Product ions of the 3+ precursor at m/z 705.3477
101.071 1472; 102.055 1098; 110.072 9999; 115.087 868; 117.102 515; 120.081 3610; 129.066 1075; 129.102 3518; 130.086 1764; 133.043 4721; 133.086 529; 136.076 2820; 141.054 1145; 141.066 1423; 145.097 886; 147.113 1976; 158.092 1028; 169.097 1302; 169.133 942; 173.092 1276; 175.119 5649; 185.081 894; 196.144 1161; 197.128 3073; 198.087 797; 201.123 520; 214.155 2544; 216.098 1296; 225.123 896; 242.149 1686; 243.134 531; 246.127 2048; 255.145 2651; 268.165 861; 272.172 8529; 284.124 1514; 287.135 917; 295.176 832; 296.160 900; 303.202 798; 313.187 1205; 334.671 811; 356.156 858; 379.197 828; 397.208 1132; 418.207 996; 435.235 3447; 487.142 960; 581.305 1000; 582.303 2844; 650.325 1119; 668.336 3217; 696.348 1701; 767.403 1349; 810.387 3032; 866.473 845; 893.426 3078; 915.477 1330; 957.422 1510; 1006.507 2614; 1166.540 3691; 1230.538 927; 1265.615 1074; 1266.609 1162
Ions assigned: y1 = 175.119 | y2 = 272.172 | y3 = 435.235 | y4 = 582.303 | y5 = 696.348 | y6 = 810.387 | y7 = 957.422 | y9 = 1230.538 | b2 = 242.149 | b3 = 313.187 | y1-NH3 = 158.092 | y2-NH3 = 255.145 | y3-NH3 = 418.207 | y7-CH4SO = 893.426 | y8-CH4SO = 1006.507 | y9-CH4SO = 1166.540 | y10-CH4SO = 1265.615 | b2-NH3 = 225.123 | b3-H2O = 295.176 | b3-NH3 = 296.160 | b4-NH3 = 397.208 | b7-H2O = 581.305 | b8-H2O = 668.336 | b9-H2O = 767.403 | b10-H2O = 866.473 | a1 = 101.071 | a2 = 214.155 | int(GA) = 129.066 | int(AT-CO) = 145.097 | int(AT) = 173.092 | int(TGG-H2O) = 198.087 | int(TGG) = 216.098 | int(ATGG) = 287.135 | F immonium = 120.081 | C(cam) immonium = 133.043 | Y immonium = 136.076 | y10-CH4SO M+1 = 1266.609
Call: QLATGGASVVC(cam)LM(ox)NNFYPR
Confidence in the match: 0.90
Alternative assignments: none close
PTMs: carbamidomethylation on C11 and oxidation on M13 | Chemical formula: C91H144N26O28S2 | Calculated mass: 2113.0085 Da | Explained intensity: 65% | Bonds covered: 10 of 18 | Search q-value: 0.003 | Observed mass: 2113.021 Da

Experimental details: Species: Rattus norvegicus. Sample details: method: nanoLC-MS/MS, data-dependent acquisition, label-free. The digestion used trypsin.